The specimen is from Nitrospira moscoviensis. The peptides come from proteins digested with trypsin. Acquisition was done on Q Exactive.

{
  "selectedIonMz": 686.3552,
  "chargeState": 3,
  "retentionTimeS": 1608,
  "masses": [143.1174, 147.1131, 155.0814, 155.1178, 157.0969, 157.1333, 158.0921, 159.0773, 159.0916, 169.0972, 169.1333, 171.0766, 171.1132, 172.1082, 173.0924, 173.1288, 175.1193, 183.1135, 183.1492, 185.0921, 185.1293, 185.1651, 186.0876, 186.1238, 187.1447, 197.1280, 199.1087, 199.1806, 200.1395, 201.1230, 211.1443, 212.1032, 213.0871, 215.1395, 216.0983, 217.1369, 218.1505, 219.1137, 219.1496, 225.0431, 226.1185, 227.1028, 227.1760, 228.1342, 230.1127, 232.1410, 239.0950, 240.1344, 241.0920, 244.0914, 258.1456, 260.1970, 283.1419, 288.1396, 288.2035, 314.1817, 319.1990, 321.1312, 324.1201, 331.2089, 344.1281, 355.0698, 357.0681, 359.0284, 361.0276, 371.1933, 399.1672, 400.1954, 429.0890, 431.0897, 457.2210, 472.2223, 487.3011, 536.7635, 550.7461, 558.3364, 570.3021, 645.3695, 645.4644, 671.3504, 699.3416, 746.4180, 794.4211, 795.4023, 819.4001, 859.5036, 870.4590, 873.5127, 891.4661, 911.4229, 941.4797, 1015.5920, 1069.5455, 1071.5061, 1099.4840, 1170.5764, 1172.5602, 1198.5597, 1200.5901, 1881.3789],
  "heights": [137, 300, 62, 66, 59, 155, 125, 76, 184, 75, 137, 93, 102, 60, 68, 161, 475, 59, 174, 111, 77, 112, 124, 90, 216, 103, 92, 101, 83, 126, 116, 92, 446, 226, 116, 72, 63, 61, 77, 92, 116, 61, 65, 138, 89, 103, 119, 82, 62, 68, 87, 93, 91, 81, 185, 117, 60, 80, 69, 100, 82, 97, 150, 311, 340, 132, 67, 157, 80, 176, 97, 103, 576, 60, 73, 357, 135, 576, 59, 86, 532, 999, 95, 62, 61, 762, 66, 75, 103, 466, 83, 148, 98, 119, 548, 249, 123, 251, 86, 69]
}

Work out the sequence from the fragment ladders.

The precursor appears at m/z 686.3552 with charge 3+; its neutral mass is 2056.044 Da.

Start at 19.018 (water plus a proton) and follow the y series from the C-terminus:
y1 175.1193: +156.1015 = R
y2 232.1410: +57.0217 = G
y3 331.2089: +99.0679 = V
y? 487.3011: +156.0922 = a gap that could be R, or G + V
y? 558.3364: +71.0353 = A
y? 645.3695: +87.0331 = S
y? 746.4180: +101.0485 = T
y? 859.5036: +113.0856 = L/I
y? 1015.5920: +156.0884 = a gap that could be R, or G + V
MH+ - last y ion: 1041.46 = residues left unassigned

b ladder, starting at 1.007 for a proton, read from the N-terminus:
b? 400.1954: +399.1881 = residues left unassigned
b? 457.2210: +57.0256 = G
b? 570.3021: +113.0811 = L/I
b? 699.3416: +129.0395 = E
b? 911.4229: +212.0813 = a gap that could be D + P
b? 1099.4840: +188.0611 = a gap that could be G + M, or S + T
b? 1198.5597: +99.0757 = V

Across the two ladders, b 911.4229 to the complement of y 1015.5920: 131.04 = M
Across the two ladders, b 1099.4840 to the complement of y 1015.5920: 57.02 = G

From these steps alone: {399.1881}GLE{212.0813}MGVLTSA{156.0922}VGR. Leu and Ile weigh the same, so both are written L.

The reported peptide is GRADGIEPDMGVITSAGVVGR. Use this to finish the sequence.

GRAD accounts for the 399.1881 gap (calc. 399.187).
PD accounts for the 212.0813 gap (calc. 212.080).
GV accounts for the 156.0922 gap (calc. 156.090).
Calculated mass 2056.037 Da; observed 2056.044 Da.

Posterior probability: 0.99
Fragment annotation: 175.12 [y1] | 232.14 [y2] | 331.21 [y3] | 487.30 [y5] | 558.34 [y6] | 645.37 [y7] | 746.42 [y8] | 859.50 [y9] | 1015.59 [y11] | 400.20 [b4] | 457.22 [b5] | 570.30 [b6] | 699.34 [b7] | 911.42 [b9] | 1099.48 [b11] | 1198.56 [b12] | 158.09 [y1-NH3] | 314.18 [y3-NH3] | 671.35 [y14-NH3++] | 143.12 [int(GI-CO)] | 157.10 [int(GV)] | 159.08 [int(SA)] | 171.11 [int(GI)] | 185.09 [int(PD-CO)] | 187.14 [int(IT-CO)] | 197.13 [int(IT-H2O)] | 199.11 [int(EP-CO)] | 213.09 [int(PD)] | 215.14 [int(IT)] | 216.10 [int(SAG)] | 227.10 [int(EP)] | 228.13 [int(AGV)] | 244.09 [int(ADG)] | 288.14 [int(MGV)] | 344.13 [int(PDM)]